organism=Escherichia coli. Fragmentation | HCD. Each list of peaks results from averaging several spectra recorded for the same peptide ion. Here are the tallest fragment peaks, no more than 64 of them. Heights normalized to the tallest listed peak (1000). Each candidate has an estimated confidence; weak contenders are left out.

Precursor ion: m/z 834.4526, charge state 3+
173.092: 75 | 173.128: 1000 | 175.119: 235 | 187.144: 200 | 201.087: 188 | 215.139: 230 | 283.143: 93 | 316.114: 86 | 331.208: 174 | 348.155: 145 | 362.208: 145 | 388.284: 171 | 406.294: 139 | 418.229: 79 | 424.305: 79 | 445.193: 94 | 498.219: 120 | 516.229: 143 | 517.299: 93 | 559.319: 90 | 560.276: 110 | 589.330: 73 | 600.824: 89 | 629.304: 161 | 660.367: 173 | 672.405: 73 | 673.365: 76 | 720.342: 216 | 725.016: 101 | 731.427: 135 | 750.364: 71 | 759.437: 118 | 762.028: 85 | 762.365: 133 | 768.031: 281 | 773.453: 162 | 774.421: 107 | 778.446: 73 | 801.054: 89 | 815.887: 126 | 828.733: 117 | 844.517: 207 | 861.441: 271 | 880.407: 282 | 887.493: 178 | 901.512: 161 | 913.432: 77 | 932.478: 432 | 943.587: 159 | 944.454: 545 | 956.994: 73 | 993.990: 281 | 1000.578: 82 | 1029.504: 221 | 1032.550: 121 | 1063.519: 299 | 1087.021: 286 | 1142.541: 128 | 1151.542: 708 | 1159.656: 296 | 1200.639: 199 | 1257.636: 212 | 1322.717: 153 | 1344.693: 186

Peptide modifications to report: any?
No, nothing to report.

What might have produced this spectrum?
TIFIGGGTPSLLSGPAMQTLLDGVR, firm, 99%

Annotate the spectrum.
y(1) (175.119); a(2) (187.144); b(2) (215.139); y(3) (331.208); b(3) (362.208); y(5) (559.319); b(6) (589.330); y(11)++ (600.824); y(6) (672.405); y(7) (773.453); y(8) (901.512); y(9) (1032.550); y(11) (1200.639); y(13) (1344.693)

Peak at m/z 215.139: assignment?
It is b(2) at m/z 215.139: the first 2 residues (TI), charge 1+.

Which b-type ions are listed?
b2, b3 and b6.

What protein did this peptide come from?
Heme chaperone HemW (hemW, P52062), residues 61 to 85.